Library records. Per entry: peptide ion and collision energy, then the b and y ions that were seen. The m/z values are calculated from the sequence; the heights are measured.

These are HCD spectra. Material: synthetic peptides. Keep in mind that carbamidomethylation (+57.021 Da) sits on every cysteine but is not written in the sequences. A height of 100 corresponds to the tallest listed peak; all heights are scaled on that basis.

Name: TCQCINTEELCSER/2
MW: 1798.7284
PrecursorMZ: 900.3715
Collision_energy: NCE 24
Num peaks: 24
175.119 2 y1
262.086 29 b2
304.162 6 y2
390.144 18 b3
391.194 22 y3
550.175 34 b4
551.224 33 y4
663.259 23 b5
664.308 21 y5
769.832 33 y12^2
777.302 9 b6
793.351 33 y6
849.848 13 y13^2
878.349 8 b7
922.393 31 y7
1007.392 5 b8
1023.441 38 y8
1136.435 5 b9
1137.484 100 y9
1249.519 6 b10
1250.568 31 y10
1409.549 2 b11
1410.599 49 y11
1538.657 26 y12

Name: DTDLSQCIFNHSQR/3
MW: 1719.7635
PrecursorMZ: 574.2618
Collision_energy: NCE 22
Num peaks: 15
217.082 15 b2
332.109 21 b3
394.694 3 y6^2
445.193 5 b4
451.236 2 y7^2
527.268 1 y4
531.251 9 y8^2
532.225 2 b5
595.280 16 y9^2
638.796 99 y10^2
641.311 2 y5
695.338 38 y11^2
752.852 100 y12^2
788.380 3 y6
1061.495 1 y8

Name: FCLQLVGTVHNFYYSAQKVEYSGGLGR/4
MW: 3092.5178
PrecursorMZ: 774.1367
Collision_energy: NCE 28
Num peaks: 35
175.119 23 y1
308.106 100 b2
421.190 23 b3
459.267 8 y5
533.288 7 y10^2
546.299 13 y6
549.249 9 b4
632.836 5 y12^2
662.333 9 b5
692.669 14 y18^3
708.858 7 b12^2
709.363 25 y7
725.692 5 y19^3
752.714 7 b19^3
757.884 15 y14^2
759.375 8 y20^3
778.382 50 y21^3
811.405 43 y22^3
838.405 31 y8
839.415 27 y15^2
849.099 46 y23^3
891.786 35 y24^3
919.471 5 b8
929.480 83 y25^3
937.474 40 y9
950.956 6 b16^2
969.971 21 y17^2
982.824 10 y26^3
1038.500 23 y18^2
1065.569 7 y10
1138.558 9 y20^2
1167.069 30 y21^2
1216.603 15 y22^2
1264.664 4 y12
1273.145 8 y23^2

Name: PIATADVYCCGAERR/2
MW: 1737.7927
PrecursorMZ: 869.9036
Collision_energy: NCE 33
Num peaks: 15
175.119 47 y1
211.144 33 b2
282.181 28 b3
331.220 27 y2
383.229 12 b4
569.293 26 b6
585.761 100 y9^2
643.274 8 y10^2
678.793 7 y11^2
729.317 6 y12^2
764.835 27 y13^2
1071.446 10 y8
1170.514 15 y9
1285.541 9 y10
1564.688 8 b14